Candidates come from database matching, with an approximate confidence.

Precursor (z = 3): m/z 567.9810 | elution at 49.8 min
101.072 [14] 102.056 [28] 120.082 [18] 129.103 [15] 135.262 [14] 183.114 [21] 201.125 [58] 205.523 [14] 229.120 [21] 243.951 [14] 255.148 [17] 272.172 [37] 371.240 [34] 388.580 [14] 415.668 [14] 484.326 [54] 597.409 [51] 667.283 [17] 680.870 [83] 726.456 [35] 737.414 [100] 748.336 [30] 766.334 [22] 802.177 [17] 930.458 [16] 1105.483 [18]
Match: EVLGMDVPLELIVPR + a sodium ion in place of a proton (+21.982 Da) (site open), probability 90%
Neutral mass: 1700.921 Da
Explained peaks: 102.056: a1, 201.125: a2, 229.120: b2, 255.148: y2-NH3, 272.172: y2, 371.240: y3, 484.326: y4, 597.409: y5, 667.283: b6, 680.870: y12^2+, 726.456: y6, 737.414: y13^2+, 748.336: b7-H2O, 766.334: b7

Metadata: Species: Desulfofundulus sp. TPOSR. The sample: strain: TPOSR (DSM 110707); genome: GCF_011393055.1; material: cells; treatment: lactate (20 mM) as electron donor; time: mid-exponential phase. Digested with trypsin. The spectra come from Orbitrap Exploris 480, and fragmentation was by HCD.